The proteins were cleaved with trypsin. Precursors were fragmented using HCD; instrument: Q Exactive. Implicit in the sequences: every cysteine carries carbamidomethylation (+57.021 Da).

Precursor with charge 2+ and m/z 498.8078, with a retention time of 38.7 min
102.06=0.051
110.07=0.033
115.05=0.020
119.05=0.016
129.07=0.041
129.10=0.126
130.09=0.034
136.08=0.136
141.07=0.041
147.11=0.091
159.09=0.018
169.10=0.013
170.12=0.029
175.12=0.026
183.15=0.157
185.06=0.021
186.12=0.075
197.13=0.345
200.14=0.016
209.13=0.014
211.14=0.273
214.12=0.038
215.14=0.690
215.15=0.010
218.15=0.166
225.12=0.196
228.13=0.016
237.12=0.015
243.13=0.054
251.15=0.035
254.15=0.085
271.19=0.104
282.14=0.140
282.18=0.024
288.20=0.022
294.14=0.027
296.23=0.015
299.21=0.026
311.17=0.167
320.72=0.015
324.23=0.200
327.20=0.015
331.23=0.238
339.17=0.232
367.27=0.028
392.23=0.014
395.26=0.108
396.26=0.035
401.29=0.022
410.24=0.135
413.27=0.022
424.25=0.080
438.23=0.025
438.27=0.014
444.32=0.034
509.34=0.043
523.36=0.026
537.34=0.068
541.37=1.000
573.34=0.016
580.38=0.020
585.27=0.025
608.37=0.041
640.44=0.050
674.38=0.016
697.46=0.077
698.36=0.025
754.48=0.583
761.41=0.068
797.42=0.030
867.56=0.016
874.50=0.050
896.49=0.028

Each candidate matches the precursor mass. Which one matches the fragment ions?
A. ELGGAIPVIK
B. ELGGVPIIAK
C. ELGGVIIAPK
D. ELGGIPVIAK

Option: B; peptide: ELGGVPIIAK.

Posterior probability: 99%
What each peak is: 102.06 is a1; 115.05 is int(GG); 129.10 is y1-H2O; 130.09 is y1-NH3; 147.11 is y1; 183.15 is int(PI-CO); 197.13 is int(VP); 200.14 is y2-H2O; 211.14 is int(PI); 214.12 is int(GGV); 215.14 is a2; 218.15 is y2; 225.12 is b2-H2O; 228.13 is int(LGG); 243.13 is b2; 254.15 is int(GVP); 271.19 is y5++; 282.14 is b3-H2O; 311.17 is int(GGVP); 320.72 is y6++; 324.23 is int(PII); 327.20 is int(LGGV); 331.23 is y3; 339.17 is b4-H2O; 395.26 is int(PIIA); 438.23 is b5-H2O; 444.32 is y4; 541.37 is y5; 640.44 is y6; 697.46 is y7; 754.48 is y8; 867.56 is y9